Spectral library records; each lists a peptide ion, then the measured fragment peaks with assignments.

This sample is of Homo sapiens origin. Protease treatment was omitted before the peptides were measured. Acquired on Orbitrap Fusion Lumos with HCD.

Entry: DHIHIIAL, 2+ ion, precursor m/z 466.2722
110.07  0.02 [imm H]
120.08  0.01
132.10  0.21 [y1]
157.13  0.08
185.13  0.08 [y2-H2O]
199.18  0.03 [int II-CO]
203.14  0.29 [y2]
223.16  0.03 [int HI-CO]
225.10  0.02 [a2]
227.18  0.02 [int II]
236.07  0.01
238.12  0.02
251.15  0.07 [int HI]
252.12  0.05 [b4²⁺]
253.09  0.14 [b2]
294.67  0.05
308.66  0.17 [b5²⁺]
316.22  0.01 [y3]
339.14  0.02
342.20  0.02
346.22  0.03
348.17  0.02 [b3-H2O]
351.21  0.24
364.23  0.07 [int IHI]
365.21  0.11 [b6²⁺]
366.18  0.20 [b3]
370.20  0.01
388.21  0.02 [int HIH]
392.23  0.01
400.72  0.06 [b7²⁺]
416.20  0.03
435.27  0.02 [int HIIA]
475.24  0.13 [a4]
477.32  0.01 [int IHII]
485.23  0.05 [b4-H2O]
486.21  0.02
501.29  0.02 [int HIHI]
503.24  1.00 [b4]
529.29  0.03
548.36  0.02
570.32  0.01
588.33  0.17 [a5]
598.31  0.04 [b5-H2O]
599.30  0.03
616.32  0.74 [b5]
642.37  0.01
687.36  0.01
701.41  0.03 [a6]
711.39  0.01 [b6-H2O]
729.40  0.15 [b6]
800.44  0.07 [b7]
Estimated confidence: very high, 99%